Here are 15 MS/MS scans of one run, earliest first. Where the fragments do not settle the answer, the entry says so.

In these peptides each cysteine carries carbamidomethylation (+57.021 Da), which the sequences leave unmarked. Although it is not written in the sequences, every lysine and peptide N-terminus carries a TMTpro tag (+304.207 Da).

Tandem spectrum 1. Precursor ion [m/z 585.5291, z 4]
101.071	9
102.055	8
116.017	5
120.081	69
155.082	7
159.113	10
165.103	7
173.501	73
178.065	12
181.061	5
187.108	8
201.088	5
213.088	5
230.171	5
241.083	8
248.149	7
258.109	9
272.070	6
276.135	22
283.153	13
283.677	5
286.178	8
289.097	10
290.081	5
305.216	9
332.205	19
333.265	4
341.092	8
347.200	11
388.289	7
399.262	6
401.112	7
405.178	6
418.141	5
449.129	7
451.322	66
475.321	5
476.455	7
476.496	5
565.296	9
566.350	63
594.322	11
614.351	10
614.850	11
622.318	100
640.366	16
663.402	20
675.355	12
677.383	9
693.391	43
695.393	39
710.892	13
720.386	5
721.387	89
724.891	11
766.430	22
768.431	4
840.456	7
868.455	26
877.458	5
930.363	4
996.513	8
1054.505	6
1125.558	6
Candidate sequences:
1. YN(-nh3)GVFQECCQAEDK: likely, 75%
Measured neutral mass: 2338.087 Da
Explained peaks: 101.071 = Q immonium | 102.055 = E immonium | 120.081 = F immonium | 201.088 = internal-AE | 258.109 = internal-QE | 272.070 = internal-EC-H2O | 276.135 = internal-FQ | 283.677 = y2^2+ | 289.097 = internal-CQ | 290.081 = internal-EC | 305.216 = intact tag | 405.178 = internal-FQE | 418.141 = internal-QEC | 449.129 = internal-CCQ | 451.322 = y1 | 565.296 = b2 | 566.350 = y2 | 594.322 = a3 | 622.318 = b3 | 677.383 = y3-H2O | 693.391 = a4 | 695.393 = y3 | 721.387 = b4 | 766.430 = y4 | 840.456 = a5 | 868.455 = b5 | 877.458 = y5-NH3 | 996.513 = b6 | 1125.558 = b7

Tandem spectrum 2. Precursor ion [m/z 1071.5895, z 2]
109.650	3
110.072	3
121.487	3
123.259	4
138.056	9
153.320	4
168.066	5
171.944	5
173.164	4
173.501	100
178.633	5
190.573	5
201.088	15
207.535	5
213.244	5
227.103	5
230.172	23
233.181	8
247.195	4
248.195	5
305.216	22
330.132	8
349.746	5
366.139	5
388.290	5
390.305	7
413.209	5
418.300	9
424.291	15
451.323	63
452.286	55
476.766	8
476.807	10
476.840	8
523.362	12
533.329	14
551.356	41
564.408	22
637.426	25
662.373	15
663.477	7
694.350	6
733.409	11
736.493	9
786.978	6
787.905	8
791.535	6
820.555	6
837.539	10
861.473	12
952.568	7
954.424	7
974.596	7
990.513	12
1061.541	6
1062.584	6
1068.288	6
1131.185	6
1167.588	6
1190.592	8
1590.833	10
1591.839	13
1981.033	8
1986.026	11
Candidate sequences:
1. FVPAEMGMHTVSVK with an M+1 precursor: confident, 99%
Bonds covered: 7 of 13
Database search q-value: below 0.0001
From protein: Filamin-A (Flna, Q8BTM8)
Measured neutral mass: 2141.164 Da (M+1 peak)
Order not shown by the fragments: P3-M8, S12-V13
Explained peaks: 110.072 = H immonium | 305.216 = intact tag | 424.291 = a1 | 451.323 = y1 | 452.286 = b1 | 523.362 = a2 | 551.356 = b2 | 637.426 = y3 | 694.350 = b10-H2O^2+ | 736.493 = y4 | 837.539 = y5 | 974.596 = y6 | 1062.584 = p-NH3^2+ | 1167.588 = b8 | 1590.833 = y12 | 1591.839 = y12 isotope

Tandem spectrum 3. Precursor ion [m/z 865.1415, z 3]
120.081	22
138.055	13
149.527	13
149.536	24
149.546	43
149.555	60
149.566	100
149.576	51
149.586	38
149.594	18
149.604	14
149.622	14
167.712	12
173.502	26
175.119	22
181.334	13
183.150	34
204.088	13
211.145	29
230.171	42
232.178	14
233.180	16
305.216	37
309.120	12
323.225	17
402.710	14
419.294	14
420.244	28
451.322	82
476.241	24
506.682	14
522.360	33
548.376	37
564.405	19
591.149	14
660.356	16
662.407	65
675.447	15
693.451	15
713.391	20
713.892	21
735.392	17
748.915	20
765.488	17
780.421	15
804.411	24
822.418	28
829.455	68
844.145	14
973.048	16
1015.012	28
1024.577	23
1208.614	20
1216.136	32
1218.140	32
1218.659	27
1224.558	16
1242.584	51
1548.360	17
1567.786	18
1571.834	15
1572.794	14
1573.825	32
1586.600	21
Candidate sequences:
1. DIDSEKEAAMEAEIK with an M+2 precursor: probable, 90%
Bonds covered: 8 of 14
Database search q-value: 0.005
From protein: Transcription elongation regulator 1 (Tcerg1, Q8CGF7)
Measured neutral mass: 2592.403 Da (M+2 peak)
Order not shown by the fragments: I2-S4, E5-E7, M10-A12
Explained peaks: 305.216 = intact tag | 420.244 = b1 | 451.322 = y1 | 564.405 = y2 | 675.447 = y3-H2O | 693.451 = y3 | 713.391 = b7^2+ | 713.892 = b7^2+ isotope | 735.392 = b4 | 748.915 = b8^2+ | 1024.577 = y6

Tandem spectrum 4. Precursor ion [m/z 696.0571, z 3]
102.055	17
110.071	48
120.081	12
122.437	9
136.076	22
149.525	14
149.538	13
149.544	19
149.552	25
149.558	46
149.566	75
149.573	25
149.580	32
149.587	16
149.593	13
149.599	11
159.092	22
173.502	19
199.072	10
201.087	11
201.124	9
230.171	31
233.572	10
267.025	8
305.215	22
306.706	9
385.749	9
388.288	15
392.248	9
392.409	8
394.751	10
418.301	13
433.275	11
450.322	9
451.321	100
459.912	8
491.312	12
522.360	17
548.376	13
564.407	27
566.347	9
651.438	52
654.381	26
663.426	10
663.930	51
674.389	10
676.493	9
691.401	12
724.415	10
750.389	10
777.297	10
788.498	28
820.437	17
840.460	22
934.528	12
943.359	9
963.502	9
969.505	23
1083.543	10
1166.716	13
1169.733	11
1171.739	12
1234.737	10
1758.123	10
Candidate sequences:
1. SVYWENTLHSLK with an M+1 precursor: confident, 98%
Bonds covered: 10 of 11
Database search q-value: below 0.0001
From protein: Nuclear pore complex protein Nup107 (Nup107, Q8BH74)
Measured neutral mass: 2085.149 Da (M+1 peak)
Order not shown by the fragments: T7-L8
Explained peaks: 102.055 = E immonium | 110.071 = H immonium | 136.076 = Y immonium | 159.092 = W immonium | 305.215 = intact tag | 385.749 = y4-H2O^2+ | 392.248 = b1 | 394.751 = y4^2+ | 451.321 = y1 | 491.312 = b2 | 564.407 = y2 | 651.438 = y3 | 654.381 = b3 | 788.498 = y4 | 840.460 = b4 | 969.505 = b5 | 1083.543 = b6

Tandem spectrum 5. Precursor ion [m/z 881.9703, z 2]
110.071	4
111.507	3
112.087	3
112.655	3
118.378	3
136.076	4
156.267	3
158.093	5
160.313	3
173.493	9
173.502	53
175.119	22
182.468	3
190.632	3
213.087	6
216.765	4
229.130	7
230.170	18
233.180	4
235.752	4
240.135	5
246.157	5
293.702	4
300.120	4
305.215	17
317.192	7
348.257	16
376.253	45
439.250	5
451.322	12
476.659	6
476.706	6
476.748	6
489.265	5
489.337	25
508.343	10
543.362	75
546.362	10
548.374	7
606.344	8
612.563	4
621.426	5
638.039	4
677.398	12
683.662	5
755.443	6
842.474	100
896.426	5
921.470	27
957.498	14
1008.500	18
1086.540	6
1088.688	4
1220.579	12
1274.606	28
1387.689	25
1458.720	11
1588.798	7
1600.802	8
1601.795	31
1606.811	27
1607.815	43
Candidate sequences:
1. AIGMEDSPDLLAAR: confident, 99%
Bonds covered: 11 of 13
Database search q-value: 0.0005
From protein: Asparagine synthetase [glutamine-hydrolyzing] (Asns, Q61024)
Measured neutral mass: 1761.926 Da
Cleavage: one end was not made by the enzyme
Order not shown by the fragments: P8-D9
Explained peaks: 112.087 = R-NH3 immonium | 158.093 = y1-NH3 | 175.119 = y1 | 213.087 = internal-PD | 229.130 = y2-NH3 | 246.157 = y2 | 300.120 = internal-DSP | 305.215 = intact tag | 317.192 = y3 | 348.257 = a1 | 376.253 = b1 | 489.337 = b2 | 543.362 = y5 | 546.362 = b3 | 677.398 = b4 | 755.443 = y7 | 842.474 = y8 | 921.470 = b6 | 957.498 = y9 | 1008.500 = b7 | 1086.540 = y10 | 1220.579 = b9 | 1274.606 = y12 | 1387.689 = y13

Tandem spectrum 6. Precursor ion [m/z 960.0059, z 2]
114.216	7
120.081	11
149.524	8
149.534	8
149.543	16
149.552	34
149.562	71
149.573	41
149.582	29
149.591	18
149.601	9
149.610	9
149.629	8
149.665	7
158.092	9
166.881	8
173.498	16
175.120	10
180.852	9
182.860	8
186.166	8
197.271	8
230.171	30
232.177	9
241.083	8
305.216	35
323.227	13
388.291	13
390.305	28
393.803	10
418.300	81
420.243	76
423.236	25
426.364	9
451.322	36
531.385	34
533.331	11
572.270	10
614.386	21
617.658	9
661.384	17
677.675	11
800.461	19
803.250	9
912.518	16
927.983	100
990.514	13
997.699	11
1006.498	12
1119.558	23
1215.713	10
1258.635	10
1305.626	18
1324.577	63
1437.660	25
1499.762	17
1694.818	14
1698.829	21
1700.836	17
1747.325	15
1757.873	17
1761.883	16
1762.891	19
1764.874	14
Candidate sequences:
1. N(deam)LQEAEEWYK: confident, 99%
Bonds covered: 7 of 9
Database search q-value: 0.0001
Measured neutral mass: 1917.997 Da
Order not shown by the fragments: E4-E6
Explained peaks: 305.216 = intact tag | 420.243 = b1 | 451.322 = y1 | 533.331 = b2 | 614.386 = y2 | 661.384 = b3 | 800.461 = y3 | 990.514 = b6 | 1119.558 = b7 | 1258.635 = y7 | 1305.626 = b8 | 1499.762 = y9

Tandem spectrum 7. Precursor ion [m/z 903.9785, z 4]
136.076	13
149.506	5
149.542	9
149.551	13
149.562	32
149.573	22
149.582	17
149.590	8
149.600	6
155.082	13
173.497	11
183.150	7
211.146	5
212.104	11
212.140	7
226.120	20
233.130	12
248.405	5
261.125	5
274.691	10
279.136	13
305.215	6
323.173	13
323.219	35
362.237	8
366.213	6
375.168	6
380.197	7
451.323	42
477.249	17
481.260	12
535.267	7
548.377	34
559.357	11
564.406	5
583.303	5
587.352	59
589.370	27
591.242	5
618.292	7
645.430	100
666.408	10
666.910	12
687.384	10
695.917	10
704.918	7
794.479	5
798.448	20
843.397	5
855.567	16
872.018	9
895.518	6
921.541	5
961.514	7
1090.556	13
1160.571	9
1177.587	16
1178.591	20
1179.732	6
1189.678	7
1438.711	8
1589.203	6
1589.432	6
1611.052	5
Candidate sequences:
1. GPQPNYESPYPGAPTFGSQPGPPQPLPPK with an M+2 precursor: probable, 90%
Bonds covered: 12 of 28
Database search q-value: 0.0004
From protein: SEC24 homolog C, COPII coat complex component (Sec24c, G3X972)
Measured neutral mass: 3611.885 Da (M+2 peak)
Order not shown by the fragments: P2-Q3, P4-N5, P9-Q19, P20-G21, P22-Q24, P25-L26
Explained peaks: 136.076 = Y immonium | 155.082 = internal-PG | 183.150 = internal-PL-CO | 211.146 = internal-PL | 212.104 = internal-PN | 226.120 = internal-PQ | 233.130 = internal-PY-CO | 261.125 = internal-PY | 274.691 = y2^2+ | 305.215 = intact tag | 323.173 = internal-PQP | 323.219 = y3^2+ | 362.237 = b1 | 375.168 = internal-PNY | 380.197 = internal-QPGP | 451.323 = y1 | 477.249 = internal-PGPPQ | 548.377 = y2 | 559.357 = a3 | 587.352 = b3 | 589.370 = y8^2+ | 591.242 = internal-PNYES | 618.292 = internal-PTFGSQ | 645.430 = y3 | 666.408 = y10^2+ | 666.910 = y10^2+ isotope | 798.448 = b5 | 855.567 = y5 | 961.514 = b6 | 1090.556 = b7 | 1160.571 = b8-NH3 | 1177.587 = b8 | 1178.591 = b8 isotope

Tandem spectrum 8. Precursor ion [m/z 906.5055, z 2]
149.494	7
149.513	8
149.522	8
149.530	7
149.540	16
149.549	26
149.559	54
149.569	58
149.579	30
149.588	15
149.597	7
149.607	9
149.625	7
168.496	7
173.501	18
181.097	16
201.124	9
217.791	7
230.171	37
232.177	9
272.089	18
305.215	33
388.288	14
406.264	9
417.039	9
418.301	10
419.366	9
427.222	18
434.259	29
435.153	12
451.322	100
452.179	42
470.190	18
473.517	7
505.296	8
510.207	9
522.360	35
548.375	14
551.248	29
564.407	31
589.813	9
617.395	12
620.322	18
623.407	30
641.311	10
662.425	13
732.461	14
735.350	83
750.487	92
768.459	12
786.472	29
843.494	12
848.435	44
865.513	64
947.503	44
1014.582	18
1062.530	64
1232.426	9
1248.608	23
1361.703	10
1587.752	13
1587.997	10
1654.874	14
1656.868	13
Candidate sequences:
1. EADDIVN(deam)WLK: confident, 99%
Bonds covered: 9 of 9
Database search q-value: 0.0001
From protein: Protein disulfide-isomerase (P4hb, P09103)
Measured neutral mass: 1810.996 Da
Order not shown by the fragments: none
Explained peaks: 305.215 = intact tag | 406.264 = a1 | 434.259 = b1 | 451.322 = y1 | 505.296 = b2 | 564.407 = y2 | 620.322 = b3 | 735.350 = b4 | 750.487 = y3 | 848.435 = b5 | 865.513 = y4 | 947.503 = b6 | 1062.530 = b7 | 1248.608 = b8 | 1361.703 = b9

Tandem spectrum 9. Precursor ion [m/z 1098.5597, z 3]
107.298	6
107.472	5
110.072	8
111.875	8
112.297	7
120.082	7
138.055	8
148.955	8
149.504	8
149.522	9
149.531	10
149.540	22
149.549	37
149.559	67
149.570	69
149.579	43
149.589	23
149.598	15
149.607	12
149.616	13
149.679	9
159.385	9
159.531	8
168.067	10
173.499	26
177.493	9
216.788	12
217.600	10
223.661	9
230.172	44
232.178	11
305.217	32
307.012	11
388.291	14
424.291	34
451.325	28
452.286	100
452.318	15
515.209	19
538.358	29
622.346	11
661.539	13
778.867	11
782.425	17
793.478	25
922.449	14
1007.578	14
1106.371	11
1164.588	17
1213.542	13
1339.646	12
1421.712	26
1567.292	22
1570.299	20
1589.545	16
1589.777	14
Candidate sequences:
1. FPEEDEILEKDEALEDEDSK with an M+1 precursor: likely, 75%
Measured neutral mass: 3292.657 Da (M+1 peak)
Explained peaks: 120.082 = F immonium | 305.217 = intact tag | 424.291 = a1 | 451.325 = y1 | 452.286 = b1 | 538.358 = y2 | 782.425 = y4 | 922.449 = b5 | 1164.588 = b7 | 1339.646 = y9 | 1421.712 = b19^2+

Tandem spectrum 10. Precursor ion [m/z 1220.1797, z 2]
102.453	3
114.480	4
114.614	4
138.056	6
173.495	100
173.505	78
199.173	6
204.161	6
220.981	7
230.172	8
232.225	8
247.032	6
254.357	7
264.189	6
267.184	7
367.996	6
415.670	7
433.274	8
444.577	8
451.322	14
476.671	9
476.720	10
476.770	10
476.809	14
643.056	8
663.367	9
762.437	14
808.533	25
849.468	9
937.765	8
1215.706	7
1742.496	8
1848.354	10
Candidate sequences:
1. QTQ(deam)VSVLPEGGETPLFK: likely, 80%
Measured neutral mass: 2438.345 Da
Explained peaks: 433.274 = b1 | 451.322 = y1 | 663.367 = b3 | 762.437 = b4 | 808.533 = y4 | 849.468 = b5

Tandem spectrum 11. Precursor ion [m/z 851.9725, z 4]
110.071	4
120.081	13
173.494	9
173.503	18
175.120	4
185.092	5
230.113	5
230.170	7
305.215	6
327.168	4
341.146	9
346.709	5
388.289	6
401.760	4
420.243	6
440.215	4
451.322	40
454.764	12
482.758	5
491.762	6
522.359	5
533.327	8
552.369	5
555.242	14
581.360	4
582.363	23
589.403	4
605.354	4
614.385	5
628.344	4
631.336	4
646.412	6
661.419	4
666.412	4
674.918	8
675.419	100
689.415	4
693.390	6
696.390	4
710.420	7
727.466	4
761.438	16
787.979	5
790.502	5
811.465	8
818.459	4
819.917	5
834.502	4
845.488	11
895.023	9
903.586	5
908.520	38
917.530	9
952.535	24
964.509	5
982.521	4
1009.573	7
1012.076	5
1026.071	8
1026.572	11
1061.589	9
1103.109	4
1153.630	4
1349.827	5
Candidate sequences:
1. DLLN(deam)GVKPQDVDFATTATPTQMK with an M+1 precursor: probable, 90%
Bonds covered: 19 of 22
From protein: CCA tRNA nucleotidyltransferase 1, mitochondrial (Trnt1, Q8K1J6)
Measured neutral mass: 3403.861 Da (M+1 peak)
Order not shown by the fragments: P8-Q9, T15-A17
Explained peaks: 120.081 = F immonium | 230.113 = internal-TQ | 305.215 = intact tag | 327.168 = internal-PTQ | 341.146 = internal-PQD | 420.243 = b1 | 440.215 = internal-PQDV | 451.322 = y1 | 454.764 = y5^2+ | 533.327 = b2 | 555.242 = internal-PQDVD | 582.363 = y2 | 589.403 = internal-GVK | 646.412 = b3 | 666.412 = b7-H2O^2+ | 675.419 = b7^2+ | 693.390 = y3-NH3 | 710.420 = y3 | 761.438 = b4 | 787.979 = b9^2+ | 811.465 = y4 | 818.459 = b5 | 845.488 = b10^2+ | 895.023 = b11^2+ | 908.520 = y5 | 917.530 = b6 | 952.535 = b12^2+ | 1009.573 = y6 | 1026.071 = b13^2+ | 1026.572 = b13^2+ isotope | 1061.589 = b14^2+ | 1103.109 = b15-H2O^2+ | 1153.630 = b16-H2O^2+ | 1349.827 = b7

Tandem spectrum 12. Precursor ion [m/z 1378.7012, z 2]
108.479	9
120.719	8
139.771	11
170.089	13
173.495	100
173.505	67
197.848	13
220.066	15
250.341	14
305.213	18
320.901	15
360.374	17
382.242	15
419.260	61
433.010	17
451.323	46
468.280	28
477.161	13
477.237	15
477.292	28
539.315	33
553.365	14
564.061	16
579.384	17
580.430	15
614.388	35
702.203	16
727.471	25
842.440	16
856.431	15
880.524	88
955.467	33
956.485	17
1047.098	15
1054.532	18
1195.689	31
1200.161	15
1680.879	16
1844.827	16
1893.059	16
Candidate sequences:
1. YAACNAVGQMATDFAPGFQK with an M+1 precursor: probable, 90%
Bonds covered: 7 of 19
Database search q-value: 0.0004
From protein: Importin-5 (Ipo5, Q8BKC5)
Measured neutral mass: 2755.388 Da (M+1 peak)
Order not shown by the fragments: A3-A6, G8-A15, P16-F18
Explained peaks: 305.213 = intact tag | 451.323 = y1 | 468.280 = b1 | 539.315 = b2 | 579.384 = y2 | 842.440 = y13-H2O^2+ | 880.524 = y5 | 955.467 = b6 | 1054.532 = b7

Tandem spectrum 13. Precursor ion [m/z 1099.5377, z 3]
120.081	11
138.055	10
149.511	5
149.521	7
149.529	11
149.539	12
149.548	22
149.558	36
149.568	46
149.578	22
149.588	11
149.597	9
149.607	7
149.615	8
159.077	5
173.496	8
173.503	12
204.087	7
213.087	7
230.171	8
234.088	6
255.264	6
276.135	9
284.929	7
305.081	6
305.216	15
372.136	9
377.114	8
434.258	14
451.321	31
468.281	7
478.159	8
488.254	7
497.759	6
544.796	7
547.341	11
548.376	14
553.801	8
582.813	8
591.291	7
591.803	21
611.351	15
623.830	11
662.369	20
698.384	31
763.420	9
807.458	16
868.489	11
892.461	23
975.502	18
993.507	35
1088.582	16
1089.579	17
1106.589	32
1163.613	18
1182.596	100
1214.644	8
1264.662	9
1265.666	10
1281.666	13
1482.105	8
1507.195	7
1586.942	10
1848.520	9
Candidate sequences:
1. ELDTETLGTCTDFQVVPGCGISCK with an M+1 precursor: possible, 50%
2. ELDTETLGTCTDFQ(deam)VVPGCGISCK: possible, 50%
From protein: Copper-transporting ATPase 1 (Atp7a, Q64430)
Measured neutral mass: 3295.591 Da (M+1 peak)
Explained peaks, taking the likeliest candidate: 120.081 = F immonium | 159.077 = internal-GT | 276.135 = internal-FQ | 305.216 = intact tag | 372.136 = internal-PGCG | 377.114 = internal-CTD | 434.258 = b1 | 451.321 = y1 | 478.159 = internal-TCTD | 547.341 = b2 | 591.803 = y8^2+ | 611.351 = y2 | 662.369 = b3 | 698.384 = y3 | 763.420 = b4 | 868.489 = y5 | 892.461 = b5 | 975.502 = b6-H2O | 993.507 = b6 | 1088.582 = b7-H2O | 1089.579 = b7-H2O isotope | 1106.589 = b7 | 1163.613 = b8 | 1182.596 = y8 | 1264.662 = b9 | 1265.666 = b9 isotope | 1281.666 = y9

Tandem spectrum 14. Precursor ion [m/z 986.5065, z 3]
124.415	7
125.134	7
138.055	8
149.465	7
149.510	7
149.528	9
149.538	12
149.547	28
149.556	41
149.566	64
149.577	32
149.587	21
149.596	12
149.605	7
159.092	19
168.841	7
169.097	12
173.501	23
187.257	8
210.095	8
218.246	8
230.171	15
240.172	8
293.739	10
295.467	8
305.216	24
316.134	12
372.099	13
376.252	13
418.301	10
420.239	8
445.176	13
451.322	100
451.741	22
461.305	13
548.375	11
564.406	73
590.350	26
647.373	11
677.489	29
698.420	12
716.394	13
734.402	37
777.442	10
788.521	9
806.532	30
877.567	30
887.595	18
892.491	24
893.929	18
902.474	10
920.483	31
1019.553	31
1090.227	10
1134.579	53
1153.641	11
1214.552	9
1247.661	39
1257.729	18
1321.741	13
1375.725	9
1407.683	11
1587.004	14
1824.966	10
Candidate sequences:
1. GVEGSWVDICNNPAM(ox)EAEILK with an M+1 precursor: probable, 95%
Bonds covered: 16 of 20
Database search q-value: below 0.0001
From protein: Long-chain-fatty-acid--CoA ligase 4 (Acsl4, Q9QUJ7)
Measured neutral mass: 2956.498 Da (M+1 peak)
Order not shown by the fragments: G1-V2, P13-A14, M15-E16
Explained peaks: 159.092 = W immonium | 169.097 = internal-PA | 305.216 = intact tag | 316.134 = internal-PAM(ox) | 445.176 = internal-PAM(ox)E | 451.322 = y1 | 461.305 = b2 | 564.406 = y2 | 590.350 = b3 | 647.373 = b4 | 677.489 = y3 | 716.394 = b5-H2O | 734.402 = b5 | 788.521 = y4-H2O | 806.532 = y4 | 877.567 = y5 | 892.491 = a6 | 902.474 = b6-H2O | 920.483 = b6 | 1019.553 = b7 | 1134.579 = b8 | 1153.641 = y7 | 1247.661 = b9 | 1321.741 = y9 | 1407.683 = b10

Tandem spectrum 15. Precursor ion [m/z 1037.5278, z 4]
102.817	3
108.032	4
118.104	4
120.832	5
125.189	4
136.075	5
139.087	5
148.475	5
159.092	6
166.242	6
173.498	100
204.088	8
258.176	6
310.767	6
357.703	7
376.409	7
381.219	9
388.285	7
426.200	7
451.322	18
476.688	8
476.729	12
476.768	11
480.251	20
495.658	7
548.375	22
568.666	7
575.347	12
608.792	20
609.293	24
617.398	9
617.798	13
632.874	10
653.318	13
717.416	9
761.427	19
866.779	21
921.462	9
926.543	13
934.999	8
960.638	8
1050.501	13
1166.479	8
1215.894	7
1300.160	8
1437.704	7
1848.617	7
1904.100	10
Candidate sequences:
1. GVNWCETTALLPN(deam)GGCQYLCLPAPQIGPHSPK with an M+2 precursor: likely, 80%
Measured neutral mass: 4146.082 Da (M+2 peak)
Explained peaks: 136.075 = Y immonium | 159.092 = W immonium | 451.322 = y1 | 548.375 = y2 | 575.347 = b3 | 617.398 = y3-H2O | 632.874 = y9^2+ | 761.427 = b4 | 921.462 = b5 | 926.543 = y6 | 1050.501 = b6

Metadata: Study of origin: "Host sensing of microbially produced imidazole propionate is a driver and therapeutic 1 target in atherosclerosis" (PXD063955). The sample was taken from Mus musculus. The digest was prepared with trypsin. Instrument: Orbitrap Fusion, HCD.